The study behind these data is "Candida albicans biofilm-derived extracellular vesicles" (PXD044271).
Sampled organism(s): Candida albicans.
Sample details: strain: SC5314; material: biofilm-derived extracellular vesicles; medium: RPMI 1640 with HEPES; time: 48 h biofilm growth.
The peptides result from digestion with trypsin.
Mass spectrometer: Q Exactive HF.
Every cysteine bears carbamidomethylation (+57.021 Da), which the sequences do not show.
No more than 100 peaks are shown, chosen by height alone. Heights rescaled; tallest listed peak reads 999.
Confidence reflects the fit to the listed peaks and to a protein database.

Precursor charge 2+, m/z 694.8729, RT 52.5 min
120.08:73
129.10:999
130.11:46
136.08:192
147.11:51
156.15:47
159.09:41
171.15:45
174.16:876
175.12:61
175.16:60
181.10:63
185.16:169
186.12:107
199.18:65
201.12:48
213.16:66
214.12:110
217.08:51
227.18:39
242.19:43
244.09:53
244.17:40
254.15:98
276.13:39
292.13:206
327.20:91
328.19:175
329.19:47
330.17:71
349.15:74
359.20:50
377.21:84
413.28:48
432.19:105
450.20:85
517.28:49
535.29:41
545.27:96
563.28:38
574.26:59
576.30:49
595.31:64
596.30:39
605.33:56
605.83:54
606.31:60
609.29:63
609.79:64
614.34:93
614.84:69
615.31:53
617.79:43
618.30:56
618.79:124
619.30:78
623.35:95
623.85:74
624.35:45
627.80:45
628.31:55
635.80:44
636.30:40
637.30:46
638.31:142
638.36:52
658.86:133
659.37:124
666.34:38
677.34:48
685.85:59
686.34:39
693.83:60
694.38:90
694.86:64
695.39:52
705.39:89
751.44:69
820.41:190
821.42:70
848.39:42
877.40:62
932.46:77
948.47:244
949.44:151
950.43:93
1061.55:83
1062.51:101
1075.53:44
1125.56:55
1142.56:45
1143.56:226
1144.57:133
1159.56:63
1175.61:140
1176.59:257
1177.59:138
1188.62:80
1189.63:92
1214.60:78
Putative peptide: VLDLQDNTITTR, 99%
Formula: C58H101N17O22
Calculated mass: 1387.7307 Da
Source protein: GTPase-activating protein (RNA1, A0A1D8PJD7)
Organism: Candida albicans
Assigned peaks: 175.12 y1+; 185.16 a2+; 213.16 b2+; 328.19 b3+; 329.19 b3+ 13C; 359.20 y3-H2O+; 377.21 y3+; 666.34 b6-H2O+; 705.39 y6+; 820.41 y7+; 821.42 y7+ 13C; 948.47 y8+; 1061.55 y9+; 1159.56 y10-NH3+; 1176.59 y10+; 1177.59 y10+ 13C